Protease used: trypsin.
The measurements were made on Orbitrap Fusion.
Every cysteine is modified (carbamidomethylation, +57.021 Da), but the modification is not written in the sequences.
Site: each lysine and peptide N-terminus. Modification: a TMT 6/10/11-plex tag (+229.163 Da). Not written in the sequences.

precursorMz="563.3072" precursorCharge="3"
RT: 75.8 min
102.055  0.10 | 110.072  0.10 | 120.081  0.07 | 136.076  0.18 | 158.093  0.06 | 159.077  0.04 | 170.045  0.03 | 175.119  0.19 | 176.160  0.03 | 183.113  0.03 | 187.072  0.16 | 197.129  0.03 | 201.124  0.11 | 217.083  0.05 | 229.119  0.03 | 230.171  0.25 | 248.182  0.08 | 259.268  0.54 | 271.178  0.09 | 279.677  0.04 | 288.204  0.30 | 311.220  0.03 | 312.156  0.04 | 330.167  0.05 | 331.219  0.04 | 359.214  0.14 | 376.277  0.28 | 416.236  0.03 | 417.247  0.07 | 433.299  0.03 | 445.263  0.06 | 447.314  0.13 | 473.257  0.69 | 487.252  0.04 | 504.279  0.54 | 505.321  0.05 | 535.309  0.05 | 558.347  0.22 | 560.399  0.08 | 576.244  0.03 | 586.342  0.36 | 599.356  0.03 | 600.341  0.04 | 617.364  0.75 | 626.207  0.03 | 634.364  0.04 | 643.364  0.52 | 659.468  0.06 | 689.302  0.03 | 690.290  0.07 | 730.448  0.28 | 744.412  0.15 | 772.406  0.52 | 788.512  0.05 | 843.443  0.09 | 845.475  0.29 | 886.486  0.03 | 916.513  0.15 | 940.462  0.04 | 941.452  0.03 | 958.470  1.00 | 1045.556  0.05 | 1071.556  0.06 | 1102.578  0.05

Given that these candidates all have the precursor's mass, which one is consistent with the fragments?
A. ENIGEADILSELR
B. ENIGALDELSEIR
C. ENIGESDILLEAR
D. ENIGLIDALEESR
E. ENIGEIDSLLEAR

Choose A, ENIGEADILSELR.

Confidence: 99%
Matched peaks:
  102.055 imm. E
  158.093 y1-NH3
  159.077 int. GE-CO
  175.119 y1
  183.113 int. LS-H2O
  187.072 int. GE
  201.124 int. LS
  217.083 int. SE
  229.119 int. DI
  230.171 cleaved tag
  271.178 y2-NH3
  288.204 y2
  312.156 int. LSE-H2O
  330.167 int. LSE
  331.219 a1
  359.214 b1
  417.247 y3
  445.263 a2
  473.257 b2
  487.252 y4-NH3
  504.279 y4
  558.347 a3
  586.342 b3
  599.356 y5-H2O
  600.341 y5-NH3
  617.364 y5
  643.364 b4
  730.448 y6
  744.412 a5
  772.406 b5
  843.443 b6
  845.475 y7
  916.513 y8
  940.462 b7-H2O
  941.452 b7-NH3
  958.470 b7
  1045.556 y9
  1071.556 b8
  1102.578 y10